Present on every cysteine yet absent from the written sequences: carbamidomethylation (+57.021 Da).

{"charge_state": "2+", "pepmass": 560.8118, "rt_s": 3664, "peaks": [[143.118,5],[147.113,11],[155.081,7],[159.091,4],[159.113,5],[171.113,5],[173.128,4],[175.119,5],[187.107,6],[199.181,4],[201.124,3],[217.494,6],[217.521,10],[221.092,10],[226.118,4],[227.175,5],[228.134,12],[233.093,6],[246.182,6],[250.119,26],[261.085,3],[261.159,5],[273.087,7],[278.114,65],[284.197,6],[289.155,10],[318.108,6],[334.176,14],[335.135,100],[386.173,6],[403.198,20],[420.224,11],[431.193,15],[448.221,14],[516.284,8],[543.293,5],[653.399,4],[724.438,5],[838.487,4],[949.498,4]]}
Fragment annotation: y1 +K at 147.113; y2 +V at 246.182; y5 +FFL at 653.399; y6 +A at 724.438; y7 +N at 838.487; b2 +GP at 155.081; y8-NH3 at 949.498
Match: GPQNAFFLVK
Match probability: 90%
Monoisotopic mass: 1119.6077 Da
Share of listed intensity explained: 9%
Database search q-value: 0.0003
Source protein: TEA domain transcription factor 1 (TEAD1, A0A3Q1M3C1)
Position in protein: 498-507
Taxon: Bos taurus
Observed mass: 1119.609 Da
Order not shown by the fragments: G1-P2, F6-L8

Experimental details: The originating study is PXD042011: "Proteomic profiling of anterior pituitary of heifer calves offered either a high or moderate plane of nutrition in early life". The sample was sourced from Bos taurus. Frozen pituitary tissue was bead-homogenised and the protein extracted, then digested with the PreOmics iST kit. Label-free LC-MS/MS used an M-Class UPLC coupled to a Q Exactive HF-X in random order. Proteins were quantified with MaxQuant. Experimental condition: material: anterior pituitary; time: 21 weeks of age. Proteolysis was carried out with trypsin. Fragmentation was done with HCD.